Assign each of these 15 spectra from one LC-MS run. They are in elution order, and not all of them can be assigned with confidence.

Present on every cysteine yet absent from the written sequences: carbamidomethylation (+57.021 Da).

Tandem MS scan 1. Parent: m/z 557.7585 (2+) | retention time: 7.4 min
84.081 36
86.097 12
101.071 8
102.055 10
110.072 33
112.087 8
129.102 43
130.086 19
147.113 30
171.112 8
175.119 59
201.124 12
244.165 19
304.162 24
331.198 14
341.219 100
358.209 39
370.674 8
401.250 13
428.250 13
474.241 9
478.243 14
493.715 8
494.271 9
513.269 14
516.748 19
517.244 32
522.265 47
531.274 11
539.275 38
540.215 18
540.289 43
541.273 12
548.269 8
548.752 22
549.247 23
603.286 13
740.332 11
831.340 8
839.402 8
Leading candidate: QM[Oxidation]VHEGNQR, probability 99%
Theoretical neutral mass: 1113.4985 Da
Precursor mass error: +3.5 ppm
Bonds covered: 5 of 8
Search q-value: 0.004
Annotated peaks: 101.071 (a1), 102.055 (imm E), 110.072 (imm H), 112.087 (imm R-17), 175.119 (y1), 370.674 (y6(2+)), 474.241 (y4), 548.752 (precursor-18(2+)), 549.247 (precursor-17(2+)), 603.286 (y5), 740.332 (y6), 839.402 (y7)

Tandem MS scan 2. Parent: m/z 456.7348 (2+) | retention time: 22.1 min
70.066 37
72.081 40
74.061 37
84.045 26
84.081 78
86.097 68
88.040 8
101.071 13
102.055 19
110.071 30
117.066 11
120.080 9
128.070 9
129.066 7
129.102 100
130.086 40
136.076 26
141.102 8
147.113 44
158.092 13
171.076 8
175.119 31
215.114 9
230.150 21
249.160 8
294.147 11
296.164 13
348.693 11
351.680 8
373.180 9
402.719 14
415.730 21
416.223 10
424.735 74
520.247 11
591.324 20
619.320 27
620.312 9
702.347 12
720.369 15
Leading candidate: TDRFVM[Oxidation]K, probability 99%
Theoretical neutral mass: 911.4535 Da
Precursor mass error: +1.7 ppm
Bonds covered: 5 of 6
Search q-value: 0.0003
Protein's organism: Homo sapiens
Annotated peaks: 72.081 (imm V), 74.061 (a1), 84.081 (imm K-17), 88.040 (imm D), 120.080 (imm F), 129.102 (y1-18), 130.086 (y1-17), 147.113 (y1), 230.150 (y2-64), 294.147 (y2), 348.693 (y5(2+)), 373.180 (b3), 424.735 (precursor-64(2+)), 520.247 (b4), 591.324 (a5), 619.320 (b5)

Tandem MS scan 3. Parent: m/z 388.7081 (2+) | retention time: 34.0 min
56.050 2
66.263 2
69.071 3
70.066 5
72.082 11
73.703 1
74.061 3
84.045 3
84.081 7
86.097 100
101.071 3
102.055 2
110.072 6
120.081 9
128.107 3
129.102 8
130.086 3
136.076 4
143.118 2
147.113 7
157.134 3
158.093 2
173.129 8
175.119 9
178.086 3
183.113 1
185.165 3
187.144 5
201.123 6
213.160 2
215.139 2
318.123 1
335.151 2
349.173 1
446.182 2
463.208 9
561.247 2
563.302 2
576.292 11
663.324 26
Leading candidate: LSIDNSK, probability 55%; or other, probability 45%
Annotated peaks: 84.081 (imm K-17), 86.097 (imm L/I), 129.102 (y1-18), 130.086 (y1-17), 147.113 (y1), 173.129 (a2), 183.113 (b2-18), 201.123 (b2), 446.182 (y4-17), 463.208 (y4), 576.292 (y5), 663.324 (y6)

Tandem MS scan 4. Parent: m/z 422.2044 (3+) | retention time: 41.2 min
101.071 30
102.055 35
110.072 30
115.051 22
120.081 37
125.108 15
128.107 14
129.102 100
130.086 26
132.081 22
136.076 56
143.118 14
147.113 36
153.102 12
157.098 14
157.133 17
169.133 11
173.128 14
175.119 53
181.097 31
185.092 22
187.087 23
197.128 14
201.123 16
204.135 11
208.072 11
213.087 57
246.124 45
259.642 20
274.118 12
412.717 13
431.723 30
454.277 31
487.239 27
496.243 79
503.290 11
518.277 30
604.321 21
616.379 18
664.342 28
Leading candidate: SWETESDRVR, probability 90%
Theoretical neutral mass: 1263.5844 Da
Precursor mass error: +5.5 ppm
Bonds covered: 3 of 9
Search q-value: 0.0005
Protein's organism: Homo sapiens
Annotated peaks: 102.055 (imm E), 175.119 (y1), 246.124 (a2), 274.118 (b2), 431.723 (y7(2+)), 487.239 (y8-18(2+)), 496.243 (y8(2+))

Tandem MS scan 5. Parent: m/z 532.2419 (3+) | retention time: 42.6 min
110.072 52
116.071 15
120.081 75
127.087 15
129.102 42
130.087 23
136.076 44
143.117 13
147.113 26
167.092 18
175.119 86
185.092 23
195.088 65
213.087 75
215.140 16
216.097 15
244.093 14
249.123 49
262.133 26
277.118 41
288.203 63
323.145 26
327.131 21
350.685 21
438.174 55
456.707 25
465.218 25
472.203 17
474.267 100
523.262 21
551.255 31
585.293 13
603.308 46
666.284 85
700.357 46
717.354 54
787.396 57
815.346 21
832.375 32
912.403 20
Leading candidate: GHQDLDPDNEGELR, probability 99%
Theoretical neutral mass: 1593.7019 Da
Precursor mass error: +1.2 ppm
Bonds covered: 11 of 13
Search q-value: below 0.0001
Protein's organism: Homo sapiens
Annotated peaks: 110.072 (imm H), 167.092 (a2), 175.119 (y1), 185.092 (internal DP-28), 195.088 (b2), 213.087 (internal DP), 216.097 (internal QD-28), 244.093 (internal QD), 288.203 (y2), 323.145 (b3), 327.131 (internal PDN), 438.174 (b4), 456.707 (y8-17(2+)), 465.218 (y8(2+)), 472.203 (internal QDLD), 474.267 (y4), 523.262 (a5), 551.255 (b5), 585.293 (y5-18), 603.308 (y5), 666.284 (b6), 717.354 (y6), 815.346 (y7-17), 832.375 (y7), 912.403 (y8-17)

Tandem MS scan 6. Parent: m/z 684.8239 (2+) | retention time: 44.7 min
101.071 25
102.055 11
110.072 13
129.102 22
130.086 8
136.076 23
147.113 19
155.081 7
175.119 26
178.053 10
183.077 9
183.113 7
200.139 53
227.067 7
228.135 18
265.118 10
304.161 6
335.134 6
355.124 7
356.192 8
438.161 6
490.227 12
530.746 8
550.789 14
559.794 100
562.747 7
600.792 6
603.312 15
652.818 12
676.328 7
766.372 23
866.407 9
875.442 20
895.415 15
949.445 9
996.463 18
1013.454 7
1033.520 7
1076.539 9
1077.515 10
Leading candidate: NLQM[Oxidation]WEEM[Oxidation]KK, probability 90%
Theoretical neutral mass: 1367.6214 Da
Precursor mass error: +8.7 ppm
Bonds covered: 4 of 9
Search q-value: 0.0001
Protein's organism: Homo sapiens
Annotated peaks: 101.071 (imm Q), 102.055 (imm E), 129.102 (y1-18), 130.086 (y1-17), 147.113 (y1), 200.139 (a2), 228.135 (b2), 356.192 (b3), 562.747 (y8-17(2+)), 652.818 (precursor-64(2+)), 866.407 (y6), 949.445 (y7-64), 1013.454 (y7)

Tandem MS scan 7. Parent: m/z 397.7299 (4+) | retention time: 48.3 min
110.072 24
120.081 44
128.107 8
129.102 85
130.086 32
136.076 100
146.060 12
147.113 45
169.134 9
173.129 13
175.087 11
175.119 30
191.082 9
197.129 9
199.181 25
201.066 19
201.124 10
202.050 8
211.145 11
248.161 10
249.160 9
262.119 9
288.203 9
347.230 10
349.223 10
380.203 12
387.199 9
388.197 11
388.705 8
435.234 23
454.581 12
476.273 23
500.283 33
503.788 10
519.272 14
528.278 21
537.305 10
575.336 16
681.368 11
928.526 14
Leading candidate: LLSM[Oxidation]AKPVYHAITK, probability 90%
Theoretical neutral mass: 1586.8854 Da
Precursor mass error: +3.2 ppm
Bonds covered: 4 of 13
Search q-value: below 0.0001
Protein's organism: Homo sapiens
Annotated peaks: 110.072 (imm H), 129.102 (y1-18), 130.086 (y1-17), 136.076 (imm Y), 147.113 (y1), 199.181 (a2), 248.161 (y2), 454.581 (y12(3+)), 681.368 (y12(2+)), 928.526 (y8)

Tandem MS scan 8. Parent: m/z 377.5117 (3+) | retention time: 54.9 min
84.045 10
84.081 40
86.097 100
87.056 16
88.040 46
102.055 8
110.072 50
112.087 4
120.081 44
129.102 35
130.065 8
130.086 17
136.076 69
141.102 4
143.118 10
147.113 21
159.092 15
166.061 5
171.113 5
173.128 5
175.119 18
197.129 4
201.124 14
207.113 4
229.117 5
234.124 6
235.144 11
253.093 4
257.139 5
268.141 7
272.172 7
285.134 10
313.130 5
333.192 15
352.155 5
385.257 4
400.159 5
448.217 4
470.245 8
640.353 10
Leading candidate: NFHFHDWK, probability 90%
Theoretical neutral mass: 1129.5094 Da
Precursor mass error: +3.5 ppm
Bonds covered: 3 of 7
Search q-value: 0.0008
Protein's organism: Homo sapiens
Annotated peaks: 84.081 (imm K-17), 87.056 (a1), 88.040 (imm D), 110.072 (imm H), 120.081 (imm F), 129.102 (y1-18), 130.086 (y1-17), 147.113 (y1), 159.092 (imm W), 234.124 (a2), 333.192 (y2), 400.159 (internal FHD), 448.217 (y3)

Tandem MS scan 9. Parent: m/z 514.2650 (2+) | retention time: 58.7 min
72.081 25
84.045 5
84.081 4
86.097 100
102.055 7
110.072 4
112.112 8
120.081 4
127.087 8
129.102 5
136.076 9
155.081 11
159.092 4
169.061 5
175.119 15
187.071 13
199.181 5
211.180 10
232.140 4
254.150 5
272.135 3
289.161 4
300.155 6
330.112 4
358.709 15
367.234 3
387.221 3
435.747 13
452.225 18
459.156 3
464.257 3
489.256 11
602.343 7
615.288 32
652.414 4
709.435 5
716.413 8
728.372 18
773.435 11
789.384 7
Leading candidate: EGLLYYNR, probability 99%
Theoretical neutral mass: 1026.5134 Da
Precursor mass error: +1.9 ppm
Bonds covered: 6 of 7
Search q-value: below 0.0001
Protein's organism: Homo sapiens
Annotated peaks: 84.045 (imm E-18), 86.097 (imm L/I), 102.055 (a1), 136.076 (imm Y), 169.061 (b2-18), 175.119 (y1), 187.071 (b2), 272.135 (y2-17), 289.161 (y2), 300.155 (b3), 452.225 (y3), 615.288 (y4), 728.372 (y5)

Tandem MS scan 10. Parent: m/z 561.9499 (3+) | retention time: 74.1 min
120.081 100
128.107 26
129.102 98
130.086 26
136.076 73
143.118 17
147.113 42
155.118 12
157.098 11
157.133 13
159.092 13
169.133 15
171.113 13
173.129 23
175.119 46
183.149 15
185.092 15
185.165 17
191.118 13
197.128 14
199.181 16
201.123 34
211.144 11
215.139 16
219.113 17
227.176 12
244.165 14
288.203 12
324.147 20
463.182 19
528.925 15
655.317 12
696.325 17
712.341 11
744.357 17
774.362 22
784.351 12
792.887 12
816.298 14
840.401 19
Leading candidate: VPSYDPLKMDEVYK, probability 90%
Theoretical neutral mass: 1682.8226 Da
Precursor mass error: +3.2 ppm
Bonds covered: 4 of 13
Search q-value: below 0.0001
Protein's organism: Homo sapiens
Annotated peaks: 129.102 (y1-18), 130.086 (y1-17), 136.076 (imm Y), 147.113 (y1), 169.133 (a2), 197.128 (b2), 463.182 (internal PSYD), 528.925 (y13(3+)), 744.357 (y12(2+)), 784.351 (y6), 792.887 (y13(2+))

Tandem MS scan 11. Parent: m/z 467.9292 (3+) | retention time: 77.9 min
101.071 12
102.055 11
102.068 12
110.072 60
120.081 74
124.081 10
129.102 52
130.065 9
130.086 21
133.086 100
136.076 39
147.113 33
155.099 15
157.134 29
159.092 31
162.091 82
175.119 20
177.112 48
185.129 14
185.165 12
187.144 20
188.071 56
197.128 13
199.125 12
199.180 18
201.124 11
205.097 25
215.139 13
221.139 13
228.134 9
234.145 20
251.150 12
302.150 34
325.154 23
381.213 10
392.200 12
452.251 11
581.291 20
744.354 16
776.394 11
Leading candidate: LATLNIHDYLTK, probability 90%
Theoretical neutral mass: 1400.7664 Da
Precursor mass error: -0.4 ppm
Bonds covered: 3 of 11
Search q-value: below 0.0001
Protein's organism: Homo sapiens
Annotated peaks: 110.072 (imm H), 129.102 (y1-18), 130.086 (y1-17), 136.076 (imm Y), 147.113 (y1), 157.134 (a2), 185.129 (b2), 776.394 (y6)

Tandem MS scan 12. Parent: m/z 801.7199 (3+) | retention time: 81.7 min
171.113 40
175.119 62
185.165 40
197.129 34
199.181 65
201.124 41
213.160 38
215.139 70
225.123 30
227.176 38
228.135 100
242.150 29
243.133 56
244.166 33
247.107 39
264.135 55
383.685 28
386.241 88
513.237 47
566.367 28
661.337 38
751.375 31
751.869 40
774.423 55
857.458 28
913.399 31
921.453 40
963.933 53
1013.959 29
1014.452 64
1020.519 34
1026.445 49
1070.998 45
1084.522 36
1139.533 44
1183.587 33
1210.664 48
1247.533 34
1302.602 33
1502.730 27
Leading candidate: QYVGAAHGMAGIYYM[Oxidation]LM[Oxidation]QPAAK, probability 60%; or other, probability 40%
Annotated peaks: 201.124 (y2-17), 228.135 (internal VGA), 242.150 (internal AGI), 264.135 (a2), 383.685 (b8-18(2+)), 386.241 (y4), 513.237 (b11-18(2+)), 661.337 (y6), 774.423 (y7), 857.458 (y8-64), 921.453 (y8), 1020.519 (y9-64), 1026.445 (b11-17), 1084.522 (y9), 1139.533 (b12-17), 1183.587 (y10-64), 1302.602 (b13-17)

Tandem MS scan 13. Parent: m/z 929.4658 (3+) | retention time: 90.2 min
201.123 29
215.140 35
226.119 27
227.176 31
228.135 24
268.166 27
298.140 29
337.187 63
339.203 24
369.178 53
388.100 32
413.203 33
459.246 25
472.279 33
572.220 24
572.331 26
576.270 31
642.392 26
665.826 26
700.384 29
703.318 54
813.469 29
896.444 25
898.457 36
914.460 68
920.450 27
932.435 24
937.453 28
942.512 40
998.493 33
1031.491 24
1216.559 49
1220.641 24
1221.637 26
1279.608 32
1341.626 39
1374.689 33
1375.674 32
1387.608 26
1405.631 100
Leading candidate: M[Oxidation]SLVEPQIPGISIPTDTSNM[Oxidation]DLNGPK, probability 60%; or other, probability 40%
Annotated peaks: 268.166 (internal IPG), 339.203 (internal PQI), 576.270 (b5), 703.318 (y13(2+)), 896.444 (b8-18), 914.460 (b8), 1341.626 (y13-64), 1387.608 (y13-18), 1405.631 (y13)

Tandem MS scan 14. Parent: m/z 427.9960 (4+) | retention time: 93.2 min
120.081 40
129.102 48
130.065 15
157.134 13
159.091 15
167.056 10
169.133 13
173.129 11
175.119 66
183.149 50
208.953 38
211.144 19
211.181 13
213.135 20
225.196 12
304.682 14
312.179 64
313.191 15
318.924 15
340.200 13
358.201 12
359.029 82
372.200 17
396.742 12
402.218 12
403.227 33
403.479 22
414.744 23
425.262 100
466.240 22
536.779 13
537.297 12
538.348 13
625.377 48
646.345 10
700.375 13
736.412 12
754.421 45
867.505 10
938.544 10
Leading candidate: VPIKWM[Oxidation]ALESILHR, probability 99%
Theoretical neutral mass: 1707.9494 Da
Precursor mass error: +3.2 ppm
Bonds covered: 10 of 13
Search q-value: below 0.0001
Protein's organism: Homo sapiens
Annotated peaks: 159.091 (imm W), 169.133 (a2), 175.119 (y1), 211.144 (b4-17(2+)), 213.135 (y3(2+)), 304.682 (y5-17(2+)), 312.179 (y2), 313.191 (y5(2+)), 403.227 (y13(4+)), 403.479 (y13(4+) M+1), 425.262 (y3), 537.297 (y13(3+)), 538.348 (y4), 625.377 (y5), 700.375 (y11(2+)), 736.412 (y6-18), 754.421 (y6), 867.505 (y7), 938.544 (y8)

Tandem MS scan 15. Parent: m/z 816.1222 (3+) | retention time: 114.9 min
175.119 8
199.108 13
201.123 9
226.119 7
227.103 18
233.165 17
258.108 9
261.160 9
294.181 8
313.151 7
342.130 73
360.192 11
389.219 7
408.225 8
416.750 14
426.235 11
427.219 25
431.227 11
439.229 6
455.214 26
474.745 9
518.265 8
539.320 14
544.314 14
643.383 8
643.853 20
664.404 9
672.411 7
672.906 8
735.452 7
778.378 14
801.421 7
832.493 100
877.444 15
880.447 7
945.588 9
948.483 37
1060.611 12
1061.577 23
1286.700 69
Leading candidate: FIQEPYVALVPEDIPAGSIIFK, probability 99%
Theoretical neutral mass: 2445.3195 Da
Precursor mass error: +10.3 ppm
Bonds covered: 12 of 21
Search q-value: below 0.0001
Protein's organism: Homo sapiens
Annotated peaks: 199.108 (internal EP-28), 201.123 (internal SI), 226.119 (internal PAG), 227.103 (internal EP), 233.165 (a2), 258.108 (internal QE), 261.160 (b2), 294.181 (y2), 313.151 (internal PAGS), 342.130 (internal PED), 360.192 (internal PYV), 389.219 (b3), 416.750 (y8(2+)), 426.235 (internal PAGSI), 431.227 (internal PYVA), 455.214 (internal PEDI), 518.265 (b4), 539.320 (internal PAGSII), 544.314 (internal PYVAL), 643.383 (internal PYVALV), 643.853 (y12(2+)), 664.404 (y6), 778.378 (b6), 832.493 (y8), 877.444 (b7), 948.483 (b8), 1060.611 (y10), 1061.577 (b9), 1286.700 (y12)

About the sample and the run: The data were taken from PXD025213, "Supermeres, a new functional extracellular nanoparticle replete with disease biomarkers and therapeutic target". The sample derives from Homo sapiens. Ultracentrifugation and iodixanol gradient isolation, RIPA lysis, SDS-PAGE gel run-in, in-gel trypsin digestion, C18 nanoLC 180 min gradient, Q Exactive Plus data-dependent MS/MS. The enzyme used for digestion was trypsin. Acquisition details: instrument Q Exactive Plus, fragmentation HCD.